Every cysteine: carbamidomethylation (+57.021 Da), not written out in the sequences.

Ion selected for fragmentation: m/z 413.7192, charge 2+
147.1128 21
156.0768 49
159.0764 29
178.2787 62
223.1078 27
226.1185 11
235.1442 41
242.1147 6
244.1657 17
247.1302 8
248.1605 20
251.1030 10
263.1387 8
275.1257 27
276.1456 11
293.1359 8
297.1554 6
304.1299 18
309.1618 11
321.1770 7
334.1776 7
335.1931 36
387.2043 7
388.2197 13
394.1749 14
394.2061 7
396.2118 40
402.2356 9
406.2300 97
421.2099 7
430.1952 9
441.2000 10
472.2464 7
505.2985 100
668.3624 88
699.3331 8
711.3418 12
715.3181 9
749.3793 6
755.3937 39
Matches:
  ASYVASTK (confidence 99%)
Mods: none
Chemical formula: C36H59N9O13
Monoisotopic mass: 825.4232 Da
Mass error: +0.7 ppm
Cleavages seen: 7 of 7
Observed mass: 825.424 Da
Stretches of unproven order: none
Matched peaks: y5 505.2985; y4 406.2300; y6 668.3624; internal YV-CO 235.1442; y7 755.3937; y3 335.1931; b2 159.0764; internal SY-CO 223.1078; y1 147.1128; y2 248.1605; b3-H2O 304.1299; y4-H2O 388.2197; internal SY 251.1030; internal YV 263.1387; b4 421.2099; internal YVA 334.1776

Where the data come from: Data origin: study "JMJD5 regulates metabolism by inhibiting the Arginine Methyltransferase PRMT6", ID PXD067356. Organisms in this study: Homo sapiens and Mus musculus. The enzyme used for digestion was trypsin. Spectra from Orbitrap Fusion Lumos, fragmentation method HCD.